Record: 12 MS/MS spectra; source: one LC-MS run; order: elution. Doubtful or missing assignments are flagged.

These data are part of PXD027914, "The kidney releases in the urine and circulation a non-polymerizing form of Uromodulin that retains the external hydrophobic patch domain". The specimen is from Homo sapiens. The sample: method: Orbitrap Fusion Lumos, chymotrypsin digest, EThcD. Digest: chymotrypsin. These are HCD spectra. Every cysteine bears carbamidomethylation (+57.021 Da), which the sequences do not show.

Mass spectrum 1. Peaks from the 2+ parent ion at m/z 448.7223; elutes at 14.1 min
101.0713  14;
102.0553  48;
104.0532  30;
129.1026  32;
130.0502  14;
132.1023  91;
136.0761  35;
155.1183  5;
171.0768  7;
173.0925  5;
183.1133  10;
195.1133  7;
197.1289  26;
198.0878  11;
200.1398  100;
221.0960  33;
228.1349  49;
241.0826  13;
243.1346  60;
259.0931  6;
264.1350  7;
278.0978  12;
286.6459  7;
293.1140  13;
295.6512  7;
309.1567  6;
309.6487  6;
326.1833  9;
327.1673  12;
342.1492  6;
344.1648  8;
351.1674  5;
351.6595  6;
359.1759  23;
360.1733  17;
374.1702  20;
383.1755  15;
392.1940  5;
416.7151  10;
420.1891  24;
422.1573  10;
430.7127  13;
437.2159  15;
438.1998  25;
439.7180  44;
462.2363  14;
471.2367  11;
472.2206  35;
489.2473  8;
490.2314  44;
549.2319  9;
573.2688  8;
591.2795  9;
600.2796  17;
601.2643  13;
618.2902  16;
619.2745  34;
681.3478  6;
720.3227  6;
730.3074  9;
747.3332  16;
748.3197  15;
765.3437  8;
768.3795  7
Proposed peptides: {"QSKYEEL": "toss-up, 60%", "none of these": "toss-up, 40%"}
Assigned peaks: y1 132.1023; y5 681.3478; y6 768.3795; b6 765.3437; b6 2+ 383.1755; y2-H2O 243.1346; b2-H2O 198.0878; b3-H2O 326.1833; b3-NH3 327.1673; b4-H2O 489.2473; b4-NH3 490.2314; b5-H2O 618.2902; b5-NH3 619.2745; b5-H2O 2+ 309.6487; b6-H2O 747.3332; b6-NH3 748.3197; b6-H2O 2+ 374.1702; a1 101.0713; prec-H2O 2+ 439.7180; int YEE 422.1573; immonium E 102.0553; immonium Y 136.0761

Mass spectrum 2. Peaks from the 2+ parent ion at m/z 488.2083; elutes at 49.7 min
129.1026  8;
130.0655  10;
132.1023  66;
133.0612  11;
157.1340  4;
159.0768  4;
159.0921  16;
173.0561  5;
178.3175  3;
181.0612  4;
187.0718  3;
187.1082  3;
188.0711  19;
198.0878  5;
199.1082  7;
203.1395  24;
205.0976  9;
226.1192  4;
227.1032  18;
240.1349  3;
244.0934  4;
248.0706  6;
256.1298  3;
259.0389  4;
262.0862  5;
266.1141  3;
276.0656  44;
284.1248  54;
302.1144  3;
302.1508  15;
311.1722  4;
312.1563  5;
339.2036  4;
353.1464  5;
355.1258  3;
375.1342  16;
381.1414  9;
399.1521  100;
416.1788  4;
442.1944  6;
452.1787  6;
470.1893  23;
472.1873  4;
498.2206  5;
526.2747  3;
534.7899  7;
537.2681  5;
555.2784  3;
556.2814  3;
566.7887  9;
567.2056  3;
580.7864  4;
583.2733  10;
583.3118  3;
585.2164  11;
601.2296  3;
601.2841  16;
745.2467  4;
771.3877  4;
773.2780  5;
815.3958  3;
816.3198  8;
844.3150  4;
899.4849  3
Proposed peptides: {"DCVPEGDAL": "very likely, 95%"}
Share of listed intensity explained: 58%
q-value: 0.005
Order not fixed by the main ion series: D1-C2, G6-D7
Assigned peaks: y1 132.1023; y2 203.1395; y6 601.2841; b2 276.0656; b3 375.1342; b4 472.1873; b5 601.2296; b7 773.2780; b8 844.3150; y6-H2O 583.2733; a2 248.0706; a8 816.3198; int GDA 244.0934; int PEG-H2O 266.1141; int PEG 284.1248; int PEGD 399.1521; int PEGDA 470.1893

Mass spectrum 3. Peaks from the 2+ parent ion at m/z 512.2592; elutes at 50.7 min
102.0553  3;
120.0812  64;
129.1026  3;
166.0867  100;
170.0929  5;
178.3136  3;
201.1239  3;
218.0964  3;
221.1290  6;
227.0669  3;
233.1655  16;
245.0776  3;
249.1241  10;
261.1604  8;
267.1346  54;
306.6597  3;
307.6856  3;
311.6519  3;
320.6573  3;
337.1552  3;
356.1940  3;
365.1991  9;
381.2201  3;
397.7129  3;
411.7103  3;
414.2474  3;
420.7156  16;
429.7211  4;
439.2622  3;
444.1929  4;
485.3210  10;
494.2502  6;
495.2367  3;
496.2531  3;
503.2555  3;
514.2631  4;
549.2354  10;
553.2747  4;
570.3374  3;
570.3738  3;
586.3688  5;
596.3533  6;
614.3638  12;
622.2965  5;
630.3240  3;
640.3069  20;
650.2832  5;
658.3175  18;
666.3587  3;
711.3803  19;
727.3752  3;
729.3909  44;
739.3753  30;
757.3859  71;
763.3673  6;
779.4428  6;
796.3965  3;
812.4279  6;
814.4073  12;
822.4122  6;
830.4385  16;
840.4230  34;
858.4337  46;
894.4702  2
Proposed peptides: {"EDLRGSVTF": "near certain, 98%"}
Share of listed intensity explained: 74%
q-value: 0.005
Order not fixed by the main ion series: G5-S6
Assigned peaks: y1 166.0867; y2 267.1346; y6 666.3587; y7 779.4428; y8 894.4702; b2 245.0776; b4 514.2631; b6 658.3175; b7 757.3859; b8 858.4337; b8 2+ 429.7211; y2-H2O 249.1241; y7-H2O 2+ 381.2201; b2-H2O 227.0669; b4-H2O 496.2531; b5-H2O 553.2747; b6-H2O 640.3069; b6-H2O 2+ 320.6573; b7-H2O 739.3753; b8-H2O 840.4230; b8-H2O 2+ 420.7156; a1 102.0553; a6 630.3240; a7 729.3909; a8 830.4385; prec-H2O 2+ 503.2555; int VT 201.1239; int LRGS 414.2474; immonium F 120.0812

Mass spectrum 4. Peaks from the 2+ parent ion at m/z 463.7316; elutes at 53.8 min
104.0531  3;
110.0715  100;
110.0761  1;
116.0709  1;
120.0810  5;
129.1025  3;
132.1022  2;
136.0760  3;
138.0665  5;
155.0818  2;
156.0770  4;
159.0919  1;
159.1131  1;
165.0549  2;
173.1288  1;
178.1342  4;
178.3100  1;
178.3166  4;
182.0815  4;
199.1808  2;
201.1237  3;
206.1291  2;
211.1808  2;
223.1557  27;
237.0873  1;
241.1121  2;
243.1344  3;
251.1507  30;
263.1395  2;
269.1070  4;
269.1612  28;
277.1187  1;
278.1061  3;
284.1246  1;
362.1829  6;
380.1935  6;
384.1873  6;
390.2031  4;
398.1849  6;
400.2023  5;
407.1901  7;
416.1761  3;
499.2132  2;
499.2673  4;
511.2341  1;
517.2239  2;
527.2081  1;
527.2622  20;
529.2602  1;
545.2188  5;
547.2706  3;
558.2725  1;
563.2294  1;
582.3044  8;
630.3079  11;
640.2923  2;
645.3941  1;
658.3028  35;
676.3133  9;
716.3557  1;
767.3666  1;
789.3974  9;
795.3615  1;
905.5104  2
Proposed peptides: {"HLEFMHL": "very likely, 95%"}
Share of listed intensity explained: 79%
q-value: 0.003
Order not fixed by the main ion series: none
Assigned peaks: y1 132.1022; y2 269.1612; y3 400.2023; y4 547.2706; y5 676.3133; y6 789.3974; b2 251.1507; b3 380.1935; b4 527.2622; b5 658.3028; b6 795.3615; b6 2+ 398.1849; y4-H2O 529.2602; b3-H2O 362.1829; b5-H2O 640.2923; a2 223.1557; a4 499.2673; a5 630.3079; a6 767.3666; int MH-CO 241.1121; int LE 243.1344; int MH 269.1070; int EF 277.1187; int LEF 390.2031; int FMH 416.1761; int EFMH 545.2188; immonium M 104.0531; immonium H 110.0715; immonium F 120.0810

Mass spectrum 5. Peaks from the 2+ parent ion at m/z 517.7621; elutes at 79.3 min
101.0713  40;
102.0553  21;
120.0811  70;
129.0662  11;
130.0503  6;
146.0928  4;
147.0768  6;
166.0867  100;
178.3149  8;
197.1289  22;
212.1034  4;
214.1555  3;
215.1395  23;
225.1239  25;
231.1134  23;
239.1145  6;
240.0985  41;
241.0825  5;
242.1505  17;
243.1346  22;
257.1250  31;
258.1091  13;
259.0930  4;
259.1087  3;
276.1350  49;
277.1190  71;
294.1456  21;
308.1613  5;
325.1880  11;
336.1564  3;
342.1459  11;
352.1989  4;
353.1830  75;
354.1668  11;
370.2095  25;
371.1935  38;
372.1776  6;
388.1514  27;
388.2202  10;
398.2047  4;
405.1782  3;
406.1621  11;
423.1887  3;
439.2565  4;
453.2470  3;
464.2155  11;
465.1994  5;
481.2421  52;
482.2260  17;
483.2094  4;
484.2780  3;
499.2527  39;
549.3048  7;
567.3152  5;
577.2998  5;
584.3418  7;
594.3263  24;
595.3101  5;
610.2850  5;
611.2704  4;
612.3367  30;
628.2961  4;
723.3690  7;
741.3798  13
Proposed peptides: {"ELQQLEQF": "near certain, 98%"}
Share of listed intensity explained: 79%
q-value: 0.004
Order not fixed by the main ion series: E1-L2
Assigned peaks: y1 166.0867; y2 294.1456; y3 423.1887; b2 243.1346; b3 371.1935; b4 499.2527; b5 612.3367; b6 741.3798; y2-H2O 276.1350; y2-NH3 277.1190; y3-H2O 405.1782; y3-NH3 406.1621; b2-H2O 225.1239; b3-H2O 353.1830; b3-NH3 354.1668; b4-H2O 481.2421; b4-NH3 482.2260; b5-H2O 594.3263; b5-NH3 595.3101; b6-H2O 723.3690; a1 102.0553; a2 215.1395; a5 584.3418; int LQ-CO 214.1555; int EQ-H2O 240.0985; int LQ 242.1505; int QQ 257.1250; int EQ 258.1091; int LQQ 370.2095; immonium Q 101.0713; immonium F 120.0811

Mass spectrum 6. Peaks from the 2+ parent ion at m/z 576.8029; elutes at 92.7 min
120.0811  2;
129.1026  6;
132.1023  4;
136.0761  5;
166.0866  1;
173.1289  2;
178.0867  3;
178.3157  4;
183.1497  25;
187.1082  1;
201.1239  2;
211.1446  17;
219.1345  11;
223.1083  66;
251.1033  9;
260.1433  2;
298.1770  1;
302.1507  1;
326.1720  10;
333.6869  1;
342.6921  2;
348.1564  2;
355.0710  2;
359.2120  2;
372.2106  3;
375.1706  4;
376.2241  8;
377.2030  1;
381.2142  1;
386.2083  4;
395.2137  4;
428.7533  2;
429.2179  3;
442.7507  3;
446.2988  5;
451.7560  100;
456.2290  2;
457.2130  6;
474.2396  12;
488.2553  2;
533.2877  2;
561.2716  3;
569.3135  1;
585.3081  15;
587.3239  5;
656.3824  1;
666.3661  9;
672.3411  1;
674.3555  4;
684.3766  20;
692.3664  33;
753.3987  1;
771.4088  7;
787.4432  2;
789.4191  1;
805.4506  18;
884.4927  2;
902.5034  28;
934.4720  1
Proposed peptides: none found

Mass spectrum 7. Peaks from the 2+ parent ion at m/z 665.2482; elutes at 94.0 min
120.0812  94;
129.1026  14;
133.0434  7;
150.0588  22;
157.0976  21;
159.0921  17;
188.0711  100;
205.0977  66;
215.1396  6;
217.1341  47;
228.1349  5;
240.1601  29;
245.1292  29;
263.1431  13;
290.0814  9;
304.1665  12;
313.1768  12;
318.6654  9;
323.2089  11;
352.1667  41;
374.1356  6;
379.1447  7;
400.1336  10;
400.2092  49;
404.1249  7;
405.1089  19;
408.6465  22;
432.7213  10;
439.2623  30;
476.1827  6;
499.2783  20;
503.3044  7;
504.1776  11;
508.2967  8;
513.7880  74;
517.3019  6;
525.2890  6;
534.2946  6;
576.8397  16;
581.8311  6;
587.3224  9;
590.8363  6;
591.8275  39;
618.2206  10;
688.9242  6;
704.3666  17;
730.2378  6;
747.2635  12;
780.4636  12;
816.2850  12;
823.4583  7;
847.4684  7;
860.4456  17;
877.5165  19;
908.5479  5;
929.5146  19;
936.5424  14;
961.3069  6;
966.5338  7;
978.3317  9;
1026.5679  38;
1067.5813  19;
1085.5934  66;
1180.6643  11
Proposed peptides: {"CEDVNECAFW": "near certain, 99%"}
Share of listed intensity explained: 26%
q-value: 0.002
Order not fixed by the main ion series: C1-E2, C7-A8
Assigned peaks: y1 205.0977; y2 352.1667; b2 290.0814; b3 405.1089; b4 504.1776; b5 618.2206; b6 747.2635; b8 978.3317; b6-NH3 730.2378; b8-NH3 961.3069; a1 133.0434; a4 476.1827; int CAF 379.1447; int NEC 404.1249; immonium F 120.0812; immonium W 159.0921

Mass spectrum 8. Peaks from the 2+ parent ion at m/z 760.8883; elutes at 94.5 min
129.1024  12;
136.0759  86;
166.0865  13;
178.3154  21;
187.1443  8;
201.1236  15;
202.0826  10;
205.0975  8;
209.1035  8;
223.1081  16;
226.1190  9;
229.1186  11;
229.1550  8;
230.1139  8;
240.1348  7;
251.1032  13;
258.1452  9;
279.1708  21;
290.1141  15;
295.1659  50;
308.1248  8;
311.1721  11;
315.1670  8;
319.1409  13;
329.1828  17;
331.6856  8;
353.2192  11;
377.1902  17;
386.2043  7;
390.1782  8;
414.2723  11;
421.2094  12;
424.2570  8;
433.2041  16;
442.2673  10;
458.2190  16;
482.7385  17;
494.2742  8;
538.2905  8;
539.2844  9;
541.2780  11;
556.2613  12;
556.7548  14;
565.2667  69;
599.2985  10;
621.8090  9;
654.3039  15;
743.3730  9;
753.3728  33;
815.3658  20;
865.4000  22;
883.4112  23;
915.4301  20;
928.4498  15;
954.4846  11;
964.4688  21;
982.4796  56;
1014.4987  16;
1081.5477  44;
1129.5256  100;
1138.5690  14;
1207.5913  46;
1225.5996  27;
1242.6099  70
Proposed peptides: {"NSLSRNNEVDLLF": "very likely, 95%"}
Share of listed intensity explained: 31%
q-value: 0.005
Order not fixed by the main ion series: N1-S2, S4-E8
Assigned peaks: y1 166.0865; y2 279.1708; b2 202.0826; b3 315.1670; b8 915.4301; b8 2+ 458.2190; b9 1014.4987; b10 1129.5256; b10 2+ 565.2667; b11 1242.6099; b11 2+ 621.8090; b5-NH3 541.2780; b10-H2O 2+ 556.2613; b10-NH3 2+ 556.7548

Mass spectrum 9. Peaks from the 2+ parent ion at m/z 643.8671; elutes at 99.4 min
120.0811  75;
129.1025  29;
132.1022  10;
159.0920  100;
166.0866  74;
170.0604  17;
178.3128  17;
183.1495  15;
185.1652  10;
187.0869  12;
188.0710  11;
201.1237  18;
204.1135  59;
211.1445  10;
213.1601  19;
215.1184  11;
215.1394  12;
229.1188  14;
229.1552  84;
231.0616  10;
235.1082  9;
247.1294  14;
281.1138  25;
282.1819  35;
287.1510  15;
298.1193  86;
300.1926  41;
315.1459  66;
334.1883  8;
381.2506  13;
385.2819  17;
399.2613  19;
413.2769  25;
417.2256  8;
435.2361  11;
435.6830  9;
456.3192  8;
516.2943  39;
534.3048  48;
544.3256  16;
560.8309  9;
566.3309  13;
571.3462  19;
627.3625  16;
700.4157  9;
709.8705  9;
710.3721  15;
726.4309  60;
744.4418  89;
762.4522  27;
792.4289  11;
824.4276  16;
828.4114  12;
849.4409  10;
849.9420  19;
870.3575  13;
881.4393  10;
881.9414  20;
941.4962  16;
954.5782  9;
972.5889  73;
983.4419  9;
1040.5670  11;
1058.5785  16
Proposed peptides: {"WQPIPVHTVPL": "toss-up, 50%", "WQPIPVHTVPI": "toss-up, 50%"}
Mass alone cannot separate the I and L versions.
Assigned peaks under the best match: y1 132.1022; y2 229.1552; y5 566.3309; y7 762.4522; y9 972.5889; b2 315.1459; b9 1058.5785; y2-H2O 211.1445; y7-H2O 744.4418; y9-H2O 954.5782; b2-NH3 298.1193; b8-H2O 941.4962; b9-H2O 1040.5670; a2 287.1510; int PVH 334.1883; int PVHT 435.2361; int PVHTV 534.3048; int PIPVH 544.3256; immonium W 159.0920

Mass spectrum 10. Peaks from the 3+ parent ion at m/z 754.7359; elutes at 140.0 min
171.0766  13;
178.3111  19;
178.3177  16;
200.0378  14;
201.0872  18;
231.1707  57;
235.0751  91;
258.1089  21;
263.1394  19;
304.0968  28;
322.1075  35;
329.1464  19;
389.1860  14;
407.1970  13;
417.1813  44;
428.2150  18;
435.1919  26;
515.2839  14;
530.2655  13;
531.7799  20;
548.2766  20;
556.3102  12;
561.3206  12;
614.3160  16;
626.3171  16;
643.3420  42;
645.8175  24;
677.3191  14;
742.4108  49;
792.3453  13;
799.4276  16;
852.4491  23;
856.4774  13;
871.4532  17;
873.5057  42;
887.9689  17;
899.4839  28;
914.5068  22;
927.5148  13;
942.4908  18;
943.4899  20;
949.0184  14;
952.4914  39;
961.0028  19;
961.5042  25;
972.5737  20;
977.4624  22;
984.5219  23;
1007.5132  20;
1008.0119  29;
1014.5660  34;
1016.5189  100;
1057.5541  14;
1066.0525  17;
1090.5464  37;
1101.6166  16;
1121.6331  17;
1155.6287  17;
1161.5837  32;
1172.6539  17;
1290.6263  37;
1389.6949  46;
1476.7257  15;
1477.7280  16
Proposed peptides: {"SM(+15.99)SLLEDKGLAEVSKVAEQVL": "near certain, 99%"}
Share of listed intensity explained: 71%
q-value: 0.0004
Order not fixed by the main ion series: S1-M2, K8-G9, K15-V16
Assigned peaks: y2 231.1707; y8 873.5057; y9 972.5737; y10 1101.6166; y11 1172.6539; y17 2+ 914.5068; y19 2+ 1014.5660; b2 235.0751; b3 322.1075; b4 435.1919; b5 548.2766; b6 677.3191; b7 792.3453; b9 977.4624; b10 1090.5464; b11 1161.5837; b12 1290.6263; b12 2+ 645.8175; b13 1389.6949; b14 1476.7257; b16 2+ 852.4491; b17 2+ 887.9689; b18 2+ 952.4914; b19 2+ 1016.5189; b20 2+ 1066.0525; y8-NH3 856.4774; y11-NH3 1155.6287; b2-CH4SO 171.0766; b3-CH4SO 258.1089; b3-H2O 304.0968; b4-H2O 417.1813; b5-H2O 530.2655; b18-H2O 2+ 943.4899; b19-H2O 2+ 1007.5132; b19-NH3 2+ 1008.0119; a4 407.1970; int AE 201.0872; int AEQ 329.1464; int VAEQ 428.2150; b14 M+1 1477.7280

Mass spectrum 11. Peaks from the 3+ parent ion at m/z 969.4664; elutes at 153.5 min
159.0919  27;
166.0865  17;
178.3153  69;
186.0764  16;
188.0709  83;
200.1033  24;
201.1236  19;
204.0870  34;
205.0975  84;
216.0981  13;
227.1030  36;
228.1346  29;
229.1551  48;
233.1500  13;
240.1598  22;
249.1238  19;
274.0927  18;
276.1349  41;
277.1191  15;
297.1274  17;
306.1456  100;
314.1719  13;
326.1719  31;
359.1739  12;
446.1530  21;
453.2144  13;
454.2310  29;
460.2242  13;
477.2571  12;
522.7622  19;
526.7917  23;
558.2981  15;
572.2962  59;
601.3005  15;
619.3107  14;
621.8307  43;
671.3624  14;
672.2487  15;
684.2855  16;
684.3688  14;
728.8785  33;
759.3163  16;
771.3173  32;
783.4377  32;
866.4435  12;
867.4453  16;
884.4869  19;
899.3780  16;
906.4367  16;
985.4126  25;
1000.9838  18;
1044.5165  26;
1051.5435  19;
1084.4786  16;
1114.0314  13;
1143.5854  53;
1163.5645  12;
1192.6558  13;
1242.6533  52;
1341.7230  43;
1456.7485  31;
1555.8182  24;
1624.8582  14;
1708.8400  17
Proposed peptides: not identified

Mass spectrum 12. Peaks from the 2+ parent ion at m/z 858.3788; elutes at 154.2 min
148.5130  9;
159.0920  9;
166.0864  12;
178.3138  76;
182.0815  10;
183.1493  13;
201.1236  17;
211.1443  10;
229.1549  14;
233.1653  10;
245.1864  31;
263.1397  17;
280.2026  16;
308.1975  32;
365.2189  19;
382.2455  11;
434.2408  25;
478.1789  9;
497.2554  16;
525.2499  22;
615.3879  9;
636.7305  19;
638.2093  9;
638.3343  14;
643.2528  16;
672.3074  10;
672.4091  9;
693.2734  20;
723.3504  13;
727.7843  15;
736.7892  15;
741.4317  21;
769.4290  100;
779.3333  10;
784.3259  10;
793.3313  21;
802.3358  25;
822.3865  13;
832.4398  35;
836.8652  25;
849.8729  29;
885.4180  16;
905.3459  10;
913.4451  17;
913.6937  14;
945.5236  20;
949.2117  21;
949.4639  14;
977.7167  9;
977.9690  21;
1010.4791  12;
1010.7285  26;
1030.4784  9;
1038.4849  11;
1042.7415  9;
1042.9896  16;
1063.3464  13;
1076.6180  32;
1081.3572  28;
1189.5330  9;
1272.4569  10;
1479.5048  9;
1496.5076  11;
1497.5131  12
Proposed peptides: no peptide assigned